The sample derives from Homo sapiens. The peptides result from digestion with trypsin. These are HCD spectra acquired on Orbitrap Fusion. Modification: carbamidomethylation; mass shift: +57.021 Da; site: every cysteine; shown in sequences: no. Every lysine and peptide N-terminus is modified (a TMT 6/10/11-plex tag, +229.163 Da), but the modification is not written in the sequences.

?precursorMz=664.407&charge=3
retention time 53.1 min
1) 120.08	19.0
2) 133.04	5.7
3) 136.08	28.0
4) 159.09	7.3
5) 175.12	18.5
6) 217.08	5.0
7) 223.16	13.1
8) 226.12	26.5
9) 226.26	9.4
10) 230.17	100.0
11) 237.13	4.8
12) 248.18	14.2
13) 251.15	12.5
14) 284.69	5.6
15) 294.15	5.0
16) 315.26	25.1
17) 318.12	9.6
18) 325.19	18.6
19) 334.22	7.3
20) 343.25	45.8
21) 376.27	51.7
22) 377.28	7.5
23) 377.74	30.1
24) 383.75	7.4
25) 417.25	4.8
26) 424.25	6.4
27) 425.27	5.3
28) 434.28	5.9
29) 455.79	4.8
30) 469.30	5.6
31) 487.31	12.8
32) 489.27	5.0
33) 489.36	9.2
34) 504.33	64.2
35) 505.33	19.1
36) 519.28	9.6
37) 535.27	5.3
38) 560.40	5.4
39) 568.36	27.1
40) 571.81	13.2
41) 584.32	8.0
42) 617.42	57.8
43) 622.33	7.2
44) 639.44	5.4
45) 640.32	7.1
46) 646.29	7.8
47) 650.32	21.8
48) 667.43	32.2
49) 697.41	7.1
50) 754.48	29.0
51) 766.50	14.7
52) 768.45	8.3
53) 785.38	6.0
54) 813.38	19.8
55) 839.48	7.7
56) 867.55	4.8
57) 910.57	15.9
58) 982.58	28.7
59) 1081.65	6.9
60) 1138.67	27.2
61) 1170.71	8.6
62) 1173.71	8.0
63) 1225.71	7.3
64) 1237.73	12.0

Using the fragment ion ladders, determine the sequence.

Precursor neutral mass is 1990.199 Da (m/z 664.407, charge state 3+).

Here is the y series, read from the C-terminus and starting from water plus a proton (19.018):
y1 376.27: +357.25 = K(+229.16)
y2 504.33: +128.06 = Q
y3 617.42: +113.09 = L/I
y4 754.48: +137.06 = H
y 910.57: +156.09 = tentatively R, or G + V, order unknown
y 1225.71: +315.14 = tentatively E + W, order unknown
Final y -> MH+: 765.50 = a gap of unknown composition

The b-ion series, read from the N-terminus, with a start of 1.007 (one proton):
b1 343.25: +342.24 = L/I with the terminal +229.16
b3 568.36: +225.11 = tentatively P + Q, order unknown
b4 667.43: +99.07 = V
b5 766.50: +99.07 = V
b6 867.55: +101.05 = T
b7 982.58: +115.03 = D
b8 1081.65: +99.07 = V
b9 1138.67: +57.02 = G
b10 1237.73: +99.06 = V

Partial sequence: L[225.11]VVTDVGVHLQK. Leu and Ile weigh the same, so both are written L.

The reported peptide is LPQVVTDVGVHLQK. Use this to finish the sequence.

225.11: PQ, 225.111 by calculation
Calculated mass 1990.198 Da; observed 1990.199 Da.

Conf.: 99%
Matched peaks: int. TD at 217.08; int. HL-CO at 223.16; int. PQ at 226.12; intact tag at 230.17; int. VH at 237.13; int. HL at 251.15; int. GVH at 294.15; a1 at 315.26; int. PQV at 325.19; b1 at 343.25; y1 at 376.27; y4++ at 377.74; int. PQVV at 424.25; y6++ at 455.79; y2-NH3 at 487.31; y2 at 504.33; b3 at 568.36; y3 at 617.42; a4 at 639.44; int. PQVVTD at 640.32; b4 at 667.43; y4 at 754.48; b5 at 766.50; b6 at 867.55; y6 at 910.57; b7 at 982.58; b8 at 1081.65; b9 at 1138.67; y9 at 1225.71; b10 at 1237.73